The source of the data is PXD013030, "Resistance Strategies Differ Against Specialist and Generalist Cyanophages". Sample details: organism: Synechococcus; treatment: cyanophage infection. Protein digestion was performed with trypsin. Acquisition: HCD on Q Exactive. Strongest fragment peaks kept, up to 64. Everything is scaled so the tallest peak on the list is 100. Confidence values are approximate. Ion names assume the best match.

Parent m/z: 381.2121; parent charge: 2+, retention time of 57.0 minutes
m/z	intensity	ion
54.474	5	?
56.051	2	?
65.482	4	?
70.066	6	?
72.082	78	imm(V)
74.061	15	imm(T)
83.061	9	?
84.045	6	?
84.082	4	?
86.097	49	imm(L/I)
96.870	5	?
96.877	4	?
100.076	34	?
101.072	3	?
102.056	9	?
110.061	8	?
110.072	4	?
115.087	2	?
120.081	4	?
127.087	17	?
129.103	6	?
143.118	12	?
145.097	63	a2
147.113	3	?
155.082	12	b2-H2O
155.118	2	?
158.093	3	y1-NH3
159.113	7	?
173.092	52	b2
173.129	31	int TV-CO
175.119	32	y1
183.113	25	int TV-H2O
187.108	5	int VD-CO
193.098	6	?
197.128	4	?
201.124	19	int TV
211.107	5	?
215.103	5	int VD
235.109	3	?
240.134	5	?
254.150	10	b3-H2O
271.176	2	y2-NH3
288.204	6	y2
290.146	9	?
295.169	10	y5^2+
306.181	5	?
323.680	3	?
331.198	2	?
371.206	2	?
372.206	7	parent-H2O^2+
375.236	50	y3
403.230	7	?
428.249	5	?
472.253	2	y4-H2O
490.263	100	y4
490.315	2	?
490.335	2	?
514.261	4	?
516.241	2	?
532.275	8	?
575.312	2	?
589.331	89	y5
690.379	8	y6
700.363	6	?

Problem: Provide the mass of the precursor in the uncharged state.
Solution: 760.410 Da, found by subtracting 1.00728 from the m/z and multiplying the difference by 2.

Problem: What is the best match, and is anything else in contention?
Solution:
1. ATVDSIR, confident, 99%

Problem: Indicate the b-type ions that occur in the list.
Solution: b2.